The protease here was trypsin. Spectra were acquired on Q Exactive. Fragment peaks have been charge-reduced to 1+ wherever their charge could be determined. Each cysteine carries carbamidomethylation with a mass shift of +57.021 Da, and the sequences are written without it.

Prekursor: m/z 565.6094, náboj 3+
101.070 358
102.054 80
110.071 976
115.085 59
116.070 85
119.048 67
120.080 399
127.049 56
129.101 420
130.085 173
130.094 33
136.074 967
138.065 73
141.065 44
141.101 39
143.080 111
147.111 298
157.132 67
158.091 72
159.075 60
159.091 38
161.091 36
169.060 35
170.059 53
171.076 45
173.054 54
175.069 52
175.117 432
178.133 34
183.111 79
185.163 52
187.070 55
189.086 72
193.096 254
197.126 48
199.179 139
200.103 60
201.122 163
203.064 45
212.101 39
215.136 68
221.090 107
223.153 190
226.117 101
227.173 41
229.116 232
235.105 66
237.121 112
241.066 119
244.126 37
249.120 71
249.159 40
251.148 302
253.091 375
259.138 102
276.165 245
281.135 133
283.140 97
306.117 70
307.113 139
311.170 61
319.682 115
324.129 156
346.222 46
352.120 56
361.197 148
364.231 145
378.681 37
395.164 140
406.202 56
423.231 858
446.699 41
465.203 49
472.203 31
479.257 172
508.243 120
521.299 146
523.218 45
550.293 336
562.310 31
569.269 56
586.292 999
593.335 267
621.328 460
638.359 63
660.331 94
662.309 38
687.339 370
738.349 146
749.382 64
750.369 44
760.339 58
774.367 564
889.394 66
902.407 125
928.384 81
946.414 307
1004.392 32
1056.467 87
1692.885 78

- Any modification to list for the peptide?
  None to report.

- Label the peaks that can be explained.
  175.117,y1
276.165,y2
423.231,y3
586.292,y4
687.339,y5
774.367,y6
889.394,y7
946.414,y8
227.173,b2
364.231,b3
479.257,b4
550.293,b5
621.328,b6
311.170,b6²⁺
749.382,b7
158.091,y1-NH3
259.138,y2-NH3
406.202,y3-NH3
569.269,y4-NH3
378.681,y6-H2O²⁺
465.203,y8-NH3²⁺
1056.467,y9-H2O
346.222,b3-H2O
199.179,a2
593.335,a6
115.085,internal AA-CO
143.080,internal AA
159.075,internal DA-CO
161.091,internal ST-CO
171.076,internal ST-H2O
173.054,internal GD
175.069,internal DS-CO
187.070,internal DA
189.086,internal ST
200.103,internal AQ
203.064,internal DS
223.153,internal LH-CO
249.120,internal FT
251.148,internal LH
253.091,internal HD
324.129,internal HDA
395.164,internal HDAA
101.070,immonium Q
110.071,immonium H
120.080,immonium F
136.074,immonium Y

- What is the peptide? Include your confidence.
  #1 LLHDAAQGDSTYFTR - 99%

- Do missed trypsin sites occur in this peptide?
  The peptide contains none.

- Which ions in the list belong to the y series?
  y1, y2, y3, y4, y5, y6, y7 and y8.

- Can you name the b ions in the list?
  b2, b3, b4, b5, b6 and b7.